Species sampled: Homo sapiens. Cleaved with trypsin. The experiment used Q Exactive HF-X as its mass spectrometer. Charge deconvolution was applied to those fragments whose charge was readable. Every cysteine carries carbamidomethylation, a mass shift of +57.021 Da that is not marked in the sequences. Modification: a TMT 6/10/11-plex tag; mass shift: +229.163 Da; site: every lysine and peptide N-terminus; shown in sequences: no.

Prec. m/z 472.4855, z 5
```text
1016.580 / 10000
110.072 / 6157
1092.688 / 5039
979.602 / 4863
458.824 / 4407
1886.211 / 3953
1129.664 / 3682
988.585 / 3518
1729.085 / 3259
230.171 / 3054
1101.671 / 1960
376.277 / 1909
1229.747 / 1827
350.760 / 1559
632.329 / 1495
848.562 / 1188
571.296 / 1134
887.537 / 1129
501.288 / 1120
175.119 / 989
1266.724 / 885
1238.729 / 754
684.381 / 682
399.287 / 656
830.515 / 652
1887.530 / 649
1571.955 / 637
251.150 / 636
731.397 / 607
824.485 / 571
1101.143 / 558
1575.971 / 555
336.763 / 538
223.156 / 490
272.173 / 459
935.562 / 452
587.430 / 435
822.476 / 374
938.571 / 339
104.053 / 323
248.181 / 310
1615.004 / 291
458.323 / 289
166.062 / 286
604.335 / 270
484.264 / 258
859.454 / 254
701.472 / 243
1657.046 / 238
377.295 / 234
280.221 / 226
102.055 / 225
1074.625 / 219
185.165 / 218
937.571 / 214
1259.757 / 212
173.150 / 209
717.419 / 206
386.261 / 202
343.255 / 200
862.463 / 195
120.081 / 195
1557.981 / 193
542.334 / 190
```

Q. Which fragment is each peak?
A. 376.277 y1 +K | 848.562 y3 +KD | 979.602 y4 +M | 1092.688 y5 +L | 1229.747 y6 +H | 701.472 b2 +NK | 830.515 b3 +E | 887.537 b4 +G | 1016.580 b5 +E | 1129.664 b6 +I | 1266.724 b7 +H | 988.585 a5 | 1101.671 a6 | 1238.729 a7 | 223.156 IH-CO internal | 251.150 IH internal | 604.335 MKD internal | 717.419 LMKD internal | 102.055 immonium E | 104.053 immonium M | 110.072 immonium H | 230.171 cleaved tag

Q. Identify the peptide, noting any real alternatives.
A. NKEGEIHLMKDK, probability 98%

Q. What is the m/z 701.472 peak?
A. m/z 701.472 is labelled b2, which refers to the first 2 residues (NK), charge 1+.

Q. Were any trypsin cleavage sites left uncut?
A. Cleavage did not occur after K2 and K10; the total is 2.